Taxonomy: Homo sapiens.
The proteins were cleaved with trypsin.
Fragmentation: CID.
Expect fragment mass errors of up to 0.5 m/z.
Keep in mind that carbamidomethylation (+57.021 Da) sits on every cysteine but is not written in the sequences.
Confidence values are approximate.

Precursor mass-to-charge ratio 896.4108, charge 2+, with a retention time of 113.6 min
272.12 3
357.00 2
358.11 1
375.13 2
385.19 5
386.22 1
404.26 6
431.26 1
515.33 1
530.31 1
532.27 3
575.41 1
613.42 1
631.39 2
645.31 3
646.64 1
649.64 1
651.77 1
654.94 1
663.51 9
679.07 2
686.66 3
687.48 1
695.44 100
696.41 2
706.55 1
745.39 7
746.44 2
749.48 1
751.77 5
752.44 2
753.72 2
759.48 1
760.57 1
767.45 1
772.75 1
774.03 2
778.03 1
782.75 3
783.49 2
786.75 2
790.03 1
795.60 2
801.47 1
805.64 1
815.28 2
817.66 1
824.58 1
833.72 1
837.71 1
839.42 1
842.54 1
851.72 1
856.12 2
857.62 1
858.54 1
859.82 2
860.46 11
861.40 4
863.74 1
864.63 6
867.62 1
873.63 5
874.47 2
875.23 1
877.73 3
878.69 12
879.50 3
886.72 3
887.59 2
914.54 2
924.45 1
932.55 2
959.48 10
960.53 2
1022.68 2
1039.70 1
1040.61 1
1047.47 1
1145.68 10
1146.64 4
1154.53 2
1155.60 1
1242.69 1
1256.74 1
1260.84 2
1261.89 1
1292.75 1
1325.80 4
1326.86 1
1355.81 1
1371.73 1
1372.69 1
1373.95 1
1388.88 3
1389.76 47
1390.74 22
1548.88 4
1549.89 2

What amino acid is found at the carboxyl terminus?
K, lysine.

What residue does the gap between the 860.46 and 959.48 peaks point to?
Spacing 99.02 -> valine (V), residue mass 99.07.

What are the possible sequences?
AMSIPM[Oxidation]WVDNVQCPK [high]

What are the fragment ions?
272.12: b3-H2O | 385.19: b4-H2O | 404.26: y3 | 532.27: y4 | 695.44: y11²⁺ | 745.39: y6 | 746.44: y6 iso1 | 815.28: b7-H2O | 860.46: y7 | 861.40: y7 iso1 | 914.54: b8-H2O | 959.48: y8 | 960.53: y8 iso1 | 1145.68: y9 | 1146.64: y9 iso1 | 1388.88: b12 | 1389.76: y11 | 1390.74: y11 iso1 | 1548.88: b13 | 1549.89: b13 iso1

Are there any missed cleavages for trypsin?
Missed sites: 0.

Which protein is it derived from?
Scavenger receptor cysteine-rich type 1 protein M130 (CD163, Q86VB7), residues 883 to 897.

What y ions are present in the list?
y3, y4, y6, y7, y8, y9 and y11.

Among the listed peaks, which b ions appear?
b12 and b13.